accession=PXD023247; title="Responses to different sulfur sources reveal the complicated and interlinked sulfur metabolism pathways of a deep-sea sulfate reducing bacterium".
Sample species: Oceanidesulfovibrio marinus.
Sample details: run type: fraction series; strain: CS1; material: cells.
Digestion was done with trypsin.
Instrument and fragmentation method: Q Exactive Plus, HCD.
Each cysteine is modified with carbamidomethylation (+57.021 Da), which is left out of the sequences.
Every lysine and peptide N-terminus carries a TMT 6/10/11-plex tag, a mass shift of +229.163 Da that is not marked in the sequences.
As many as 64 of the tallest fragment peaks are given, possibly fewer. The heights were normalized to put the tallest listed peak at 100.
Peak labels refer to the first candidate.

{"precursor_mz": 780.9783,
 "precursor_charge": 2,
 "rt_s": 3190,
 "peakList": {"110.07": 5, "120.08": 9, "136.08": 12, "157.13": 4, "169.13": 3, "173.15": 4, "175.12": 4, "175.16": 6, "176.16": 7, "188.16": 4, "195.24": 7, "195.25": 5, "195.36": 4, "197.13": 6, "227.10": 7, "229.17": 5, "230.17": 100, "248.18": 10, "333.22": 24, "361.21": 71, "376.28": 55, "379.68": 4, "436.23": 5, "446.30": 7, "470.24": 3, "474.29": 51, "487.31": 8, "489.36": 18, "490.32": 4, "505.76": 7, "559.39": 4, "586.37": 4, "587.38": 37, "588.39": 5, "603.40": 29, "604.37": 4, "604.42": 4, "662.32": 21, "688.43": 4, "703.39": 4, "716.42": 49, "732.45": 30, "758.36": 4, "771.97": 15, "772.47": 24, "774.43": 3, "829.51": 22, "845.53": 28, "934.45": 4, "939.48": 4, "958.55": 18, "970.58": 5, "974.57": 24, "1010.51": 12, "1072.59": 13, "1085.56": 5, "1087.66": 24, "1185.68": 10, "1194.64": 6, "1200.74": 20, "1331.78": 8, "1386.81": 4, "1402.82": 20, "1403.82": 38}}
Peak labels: 376.28 (y1 +K), 489.36 (y2 +L), 603.40 (y3 +N), 732.45 (y4 +E), 845.53 (y5 +I), 974.57 (y6 +E), 1087.66 (y7 +L), 1200.74 (y8 +L), 361.21 (b1 +M), 474.29 (b2 +L), 587.38 (b3 +L), 716.42 (b4 +E), 829.51 (b5 +I), 958.55 (b6 +E), 1072.59 (b7 +N), 1185.68 (b8 +L), 586.37 (y3-NH3), 333.22 (a1), 446.30 (a2), 559.39 (a3), 688.43 (a4), 771.97 (p-H2O²⁺), 772.47 (p-NH3²⁺), 230.17 (intact tag)
Suggested sequence: MLLEIENLK
How sure: almost certain
Mods: only the fixed ones
Monoisotopic mass: 1559.9362 Da
Share of listed intensity explained: 71%
Cleavages seen: 8 of 8
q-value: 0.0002